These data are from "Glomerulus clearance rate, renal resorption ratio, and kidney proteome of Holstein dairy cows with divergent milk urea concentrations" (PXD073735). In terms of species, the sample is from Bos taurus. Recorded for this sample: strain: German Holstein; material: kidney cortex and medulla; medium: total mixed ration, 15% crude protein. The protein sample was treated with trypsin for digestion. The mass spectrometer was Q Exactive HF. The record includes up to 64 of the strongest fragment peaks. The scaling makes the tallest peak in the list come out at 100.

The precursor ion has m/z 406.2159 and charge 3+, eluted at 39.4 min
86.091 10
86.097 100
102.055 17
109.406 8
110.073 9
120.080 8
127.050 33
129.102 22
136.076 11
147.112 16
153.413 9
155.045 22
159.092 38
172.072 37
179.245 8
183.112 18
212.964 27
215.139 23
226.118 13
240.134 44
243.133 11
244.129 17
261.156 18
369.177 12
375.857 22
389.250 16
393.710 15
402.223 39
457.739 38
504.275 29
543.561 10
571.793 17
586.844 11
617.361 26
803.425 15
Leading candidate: GNLEWLDKNK (secure, 99%)
PTMs: none; Monoisotopic mass: 1215.6248 Da; Error: +0.9 ppm; Matched intensity: 67%; Source protein: Vacuolar protein-sorting-associated protein 25 (VPS25, Q5E9A6); Order taken from the database: G1-N2, L3-E4
Marked peaks:
  86.097 immonium L/I
  402.223 y6 2+
  457.739 y7-H2O 2+
  159.092 immonium W
  172.072 b2
  504.275 y4
  617.361 y5
  215.139 LE-CO internal
  129.102 y1-H2O
  155.045 b2-NH3
  261.156 y2
  244.129 y2-NH3
  102.055 immonium E
  571.793 y9-NH3 2+
  147.112 y1
  389.250 y3
  393.710 y6-NH3 2+
  803.425 y6
  243.133 LE internal